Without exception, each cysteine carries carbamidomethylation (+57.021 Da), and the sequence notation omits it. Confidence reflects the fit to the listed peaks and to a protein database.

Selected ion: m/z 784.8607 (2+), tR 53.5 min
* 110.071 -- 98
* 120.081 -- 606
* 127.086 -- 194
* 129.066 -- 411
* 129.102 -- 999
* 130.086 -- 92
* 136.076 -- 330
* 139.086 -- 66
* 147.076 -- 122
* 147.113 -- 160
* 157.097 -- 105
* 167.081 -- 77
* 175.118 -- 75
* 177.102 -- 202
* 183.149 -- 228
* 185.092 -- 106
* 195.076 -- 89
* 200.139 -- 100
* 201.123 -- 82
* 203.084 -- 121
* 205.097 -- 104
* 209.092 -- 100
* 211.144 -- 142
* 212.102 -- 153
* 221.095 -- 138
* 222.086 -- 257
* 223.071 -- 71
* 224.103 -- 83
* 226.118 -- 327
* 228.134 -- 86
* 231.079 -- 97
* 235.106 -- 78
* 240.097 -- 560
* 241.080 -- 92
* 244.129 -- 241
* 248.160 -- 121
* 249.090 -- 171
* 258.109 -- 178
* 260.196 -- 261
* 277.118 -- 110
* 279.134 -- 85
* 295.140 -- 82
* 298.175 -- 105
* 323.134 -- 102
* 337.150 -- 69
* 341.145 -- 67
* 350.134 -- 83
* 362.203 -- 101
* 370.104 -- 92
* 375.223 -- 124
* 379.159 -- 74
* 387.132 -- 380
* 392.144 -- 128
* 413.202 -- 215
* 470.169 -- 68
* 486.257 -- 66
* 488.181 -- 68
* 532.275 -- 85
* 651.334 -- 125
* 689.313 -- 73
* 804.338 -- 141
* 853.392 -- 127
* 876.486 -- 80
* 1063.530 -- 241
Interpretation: EQM[+15.9949]TPLSDFEDKI
P(correct): 50%
Other candidates: EQM[+15.9949]TPLSDFEDKL - 50%
The I/L forms fit the peaks equally well.
Observed mass: 1567.707 Da
Matched peaks (first sequence): 120.081 [immonium F] | 240.097 [b2-H2O] | 241.080 [b2-NH3] | 258.109 [b2] | 260.196 [y2] | 298.175 [int. PLS] | 341.145 [b3-CH4SO] | 350.134 [int. SDF] | 375.223 [y3] | 387.132 [b3-H2O] | 392.144 [int. DFE] | 413.202 [int. PLSD] | 486.257 [y4-H2O] | 488.181 [b4-H2O] | 651.334 [y5] | 689.313 [int. PLSDFE] | 853.392 [y7] | 1063.530 [y9]

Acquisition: enzyme=trypsin. Fragmentation method: HCD.